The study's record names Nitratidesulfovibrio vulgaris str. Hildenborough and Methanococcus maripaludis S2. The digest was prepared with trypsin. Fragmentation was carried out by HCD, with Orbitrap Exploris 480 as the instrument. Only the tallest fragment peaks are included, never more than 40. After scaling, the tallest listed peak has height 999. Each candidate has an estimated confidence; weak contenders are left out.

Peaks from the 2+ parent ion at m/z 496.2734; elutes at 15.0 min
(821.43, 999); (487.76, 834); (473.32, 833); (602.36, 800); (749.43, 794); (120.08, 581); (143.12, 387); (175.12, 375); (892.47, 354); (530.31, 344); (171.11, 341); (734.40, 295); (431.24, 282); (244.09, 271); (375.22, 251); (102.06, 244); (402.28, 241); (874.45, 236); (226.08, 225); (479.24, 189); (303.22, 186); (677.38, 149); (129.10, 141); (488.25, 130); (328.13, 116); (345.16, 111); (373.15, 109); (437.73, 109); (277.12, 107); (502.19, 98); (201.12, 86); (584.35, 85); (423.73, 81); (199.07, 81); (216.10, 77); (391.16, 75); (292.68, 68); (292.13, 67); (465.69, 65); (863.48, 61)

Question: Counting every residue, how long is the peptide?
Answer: Residue count: 10.

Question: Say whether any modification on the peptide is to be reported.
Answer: Nope.

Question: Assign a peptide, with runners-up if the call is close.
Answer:
  VASGFVNAAR (99%)

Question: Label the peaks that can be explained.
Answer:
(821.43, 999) [y8]; (487.76, 834) [p-NH3^2+]; (473.32, 833) [unassigned]; (602.36, 800) [unassigned]; (749.43, 794) [unassigned]; (120.08, 581) [F immonium]; (143.12, 387) [a2]; (175.12, 375) [y1]; (892.47, 354) [y9]; (530.31, 344) [y5]; (171.11, 341) [b2]; (734.40, 295) [y7]; (431.24, 282) [y4]; (244.09, 271) [unassigned]; (375.22, 251) [unassigned]; (102.06, 244) [unassigned]; (402.28, 241) [unassigned]; (874.45, 236) [unassigned]; (226.08, 225) [unassigned]; (479.24, 189) [unassigned]; (303.22, 186) [unassigned]; (677.38, 149) [y6]; (129.10, 141) [unassigned]; (488.25, 130) [unassigned]; (328.13, 116) [unassigned]; (345.16, 111) [unassigned]; (373.15, 109) [unassigned]; (437.73, 109) [y9-H2O^2+]; (277.12, 107) [unassigned]; (502.19, 98) [unassigned]; (201.12, 86) [unassigned]; (584.35, 85) [unassigned]; (423.73, 81) [unassigned]; (199.07, 81) [unassigned]; (216.10, 77) [internal-ASG]; (391.16, 75) [unassigned]; (292.68, 68) [unassigned]; (292.13, 67) [internal-SGF]; (465.69, 65) [unassigned]; (863.48, 61) [unassigned]

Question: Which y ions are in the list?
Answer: y1, y4, y5, y6, y7, y8 and y9.